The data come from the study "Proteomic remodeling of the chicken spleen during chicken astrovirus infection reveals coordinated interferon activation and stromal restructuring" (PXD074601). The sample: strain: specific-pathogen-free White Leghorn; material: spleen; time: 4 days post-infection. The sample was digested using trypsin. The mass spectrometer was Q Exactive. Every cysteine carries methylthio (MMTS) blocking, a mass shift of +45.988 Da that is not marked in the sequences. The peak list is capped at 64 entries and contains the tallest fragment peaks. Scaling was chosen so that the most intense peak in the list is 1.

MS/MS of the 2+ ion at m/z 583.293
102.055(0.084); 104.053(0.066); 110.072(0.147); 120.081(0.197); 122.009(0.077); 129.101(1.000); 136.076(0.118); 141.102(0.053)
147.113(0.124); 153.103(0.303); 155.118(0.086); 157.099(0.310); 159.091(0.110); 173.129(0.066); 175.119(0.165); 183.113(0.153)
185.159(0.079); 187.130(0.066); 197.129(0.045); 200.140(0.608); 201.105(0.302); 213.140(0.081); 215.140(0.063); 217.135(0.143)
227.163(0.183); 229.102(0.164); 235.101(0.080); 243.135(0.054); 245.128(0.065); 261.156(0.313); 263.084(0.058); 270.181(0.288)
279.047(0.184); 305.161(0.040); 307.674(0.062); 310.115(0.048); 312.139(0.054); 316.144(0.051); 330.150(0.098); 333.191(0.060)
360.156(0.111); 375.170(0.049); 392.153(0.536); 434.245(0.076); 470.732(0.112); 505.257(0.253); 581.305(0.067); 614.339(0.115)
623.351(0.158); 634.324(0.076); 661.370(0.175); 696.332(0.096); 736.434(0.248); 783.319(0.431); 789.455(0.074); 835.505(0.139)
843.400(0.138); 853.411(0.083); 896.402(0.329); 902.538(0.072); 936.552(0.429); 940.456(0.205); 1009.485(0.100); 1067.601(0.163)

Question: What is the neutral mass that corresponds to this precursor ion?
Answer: M = (m/z − 1.00728) × 2 = 1164.571 Da.

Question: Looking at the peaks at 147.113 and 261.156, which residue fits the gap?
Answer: Subtraction gives 114.043, which matches the residue mass of asparagine (N) (114.043).

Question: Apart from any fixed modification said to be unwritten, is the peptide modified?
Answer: Negative.

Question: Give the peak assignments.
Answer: 147.113 -> y1, 261.156 -> y2, 634.324 -> y5, 783.319 -> y6, 896.402 -> y7, 1009.485 -> y8, 157.099 -> b2, 270.181 -> b3, 375.170 -> y3-NH3, 129.101 -> a2, 102.055 -> E immonium, 104.053 -> M immonium

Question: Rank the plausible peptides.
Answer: GVILCELMNK
Confidence: 99%

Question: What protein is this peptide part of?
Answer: Calponin (CNN2, A0A8V1ABH4), residues 93 to 102.